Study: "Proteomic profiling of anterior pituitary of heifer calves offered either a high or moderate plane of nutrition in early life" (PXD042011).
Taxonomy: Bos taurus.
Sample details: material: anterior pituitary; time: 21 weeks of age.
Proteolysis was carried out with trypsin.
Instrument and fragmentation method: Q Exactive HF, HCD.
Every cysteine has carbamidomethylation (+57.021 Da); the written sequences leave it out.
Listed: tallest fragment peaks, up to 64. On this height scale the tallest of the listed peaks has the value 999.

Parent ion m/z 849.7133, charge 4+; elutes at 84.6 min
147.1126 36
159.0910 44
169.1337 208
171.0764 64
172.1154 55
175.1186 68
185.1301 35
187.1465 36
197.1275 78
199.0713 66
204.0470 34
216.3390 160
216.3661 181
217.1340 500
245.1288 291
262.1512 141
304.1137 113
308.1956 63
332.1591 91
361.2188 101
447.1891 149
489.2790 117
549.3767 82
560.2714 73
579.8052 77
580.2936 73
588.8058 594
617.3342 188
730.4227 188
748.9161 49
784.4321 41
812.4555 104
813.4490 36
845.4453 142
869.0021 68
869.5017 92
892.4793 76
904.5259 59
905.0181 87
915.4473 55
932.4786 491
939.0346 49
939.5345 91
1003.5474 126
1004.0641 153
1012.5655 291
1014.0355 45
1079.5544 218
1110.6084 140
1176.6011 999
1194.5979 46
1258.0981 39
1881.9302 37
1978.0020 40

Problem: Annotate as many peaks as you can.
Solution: y1 = 175.1186 | y2 = 262.1512 | y3 = 361.2188 | y4 = 489.2790 | y5 = 617.3342 | y6 = 730.4227 | y7 = 845.4453 | y8 = 932.4786 | y9 = 1079.5544 | y10 = 1176.6011 | y10^2+ = 588.8058 | b5 = 549.3767 | b15^2+ = 812.4555 | b16^2+ = 869.0021 | b17^2+ = 904.5259 | b19^2+ = 1012.5655 | b21^2+ = 1110.6084 | y2-NH3 = 245.1288 | y8-NH3 = 915.4473 | y10-H2O^2+ = 579.8052 | y10-NH3^2+ = 580.2936 | b18-H2O^2+ = 939.0346 | b18-NH3^2+ = 939.5345 | b19-H2O^2+ = 1003.5474 | b19-NH3^2+ = 1004.0641 | internal-PV-CO = 169.1337 | internal-LA = 185.1301 | internal-PV = 197.1275 | internal-LPP = 308.1956 | internal-PFS = 332.1591 | internal-PFSD = 447.1891 | internal-PFSDL = 560.2714 | b16^2+ 13C = 869.5017

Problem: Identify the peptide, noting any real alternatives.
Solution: KLPPLPSLTSQPHQVLASEPVPFSDLQQVSR
Match probability: 99%

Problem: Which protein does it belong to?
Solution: Ragulator complex protein LAMTOR1 (LAMTOR1, Q3T0D8), residues 104 to 134.

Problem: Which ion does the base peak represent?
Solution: Assignment for m/z 1176.6011: y10, i.e. the last 10 residues (PFSDLQQVSR), charge 1+.

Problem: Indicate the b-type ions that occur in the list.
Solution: b5, b15, b16, b17, b19 and b21.